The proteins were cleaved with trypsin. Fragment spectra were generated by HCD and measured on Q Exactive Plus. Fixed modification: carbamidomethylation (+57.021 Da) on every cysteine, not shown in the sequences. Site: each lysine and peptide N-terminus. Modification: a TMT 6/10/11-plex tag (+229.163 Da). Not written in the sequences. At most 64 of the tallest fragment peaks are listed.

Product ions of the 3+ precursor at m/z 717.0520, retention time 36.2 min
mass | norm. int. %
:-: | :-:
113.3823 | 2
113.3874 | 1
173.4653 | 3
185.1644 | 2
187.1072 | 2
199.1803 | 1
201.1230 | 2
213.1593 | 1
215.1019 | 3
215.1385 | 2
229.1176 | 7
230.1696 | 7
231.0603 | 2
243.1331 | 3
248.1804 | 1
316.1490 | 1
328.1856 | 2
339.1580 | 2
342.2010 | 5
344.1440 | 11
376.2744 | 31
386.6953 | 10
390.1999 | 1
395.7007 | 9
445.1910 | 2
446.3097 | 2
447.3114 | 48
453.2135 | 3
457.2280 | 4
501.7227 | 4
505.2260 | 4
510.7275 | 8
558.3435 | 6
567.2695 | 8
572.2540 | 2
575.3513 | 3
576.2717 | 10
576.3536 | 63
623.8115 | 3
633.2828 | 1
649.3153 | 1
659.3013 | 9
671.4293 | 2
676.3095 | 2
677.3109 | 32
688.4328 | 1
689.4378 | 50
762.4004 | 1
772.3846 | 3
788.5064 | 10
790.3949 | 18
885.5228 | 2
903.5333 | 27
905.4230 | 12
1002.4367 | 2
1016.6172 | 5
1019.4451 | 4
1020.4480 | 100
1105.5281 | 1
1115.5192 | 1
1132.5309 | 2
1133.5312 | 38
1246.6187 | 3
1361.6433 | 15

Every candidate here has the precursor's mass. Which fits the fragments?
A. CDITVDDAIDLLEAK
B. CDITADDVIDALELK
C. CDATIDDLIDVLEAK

CDATIDDLIDVLEAK, option C.

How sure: very strong, 99%
Ions assigned: 1020.4480 b7, 576.3536 y3, 689.4378 y4, 447.3114 y2, 1133.5312 b8, 677.3109 b4, 376.2744 y1, 903.5333 y6, 790.3949 b5, 1361.6433 b10, 905.4230 b6, 344.1440 int IDD, 788.5064 y5, 659.3013 b4-H2O, 229.1176 int ID, 230.1696 cleaved tag, 558.3435 y3-H2O, 342.2010 int DLI, 1016.6172 y7, 505.2260 b2, 457.2280 int IDDL, 1246.6187 b9, 243.1331 int LE, 772.3846 b5-H2O, 215.1019 int DV, 328.1856 int IDV, 201.1230 int ID-CO, 445.1910 int TIDD, 187.1072 int DV-CO, 231.0603 int DD, 215.1385 int TI, 671.4293 y4-H2O, 185.1644 int VL-CO, 1002.4367 b7-H2O, 885.5228 y6-H2O, 1115.5192 b8-H2O, 213.1593 int VL, 390.1999 b1, 762.4004 a5, 649.3153 a4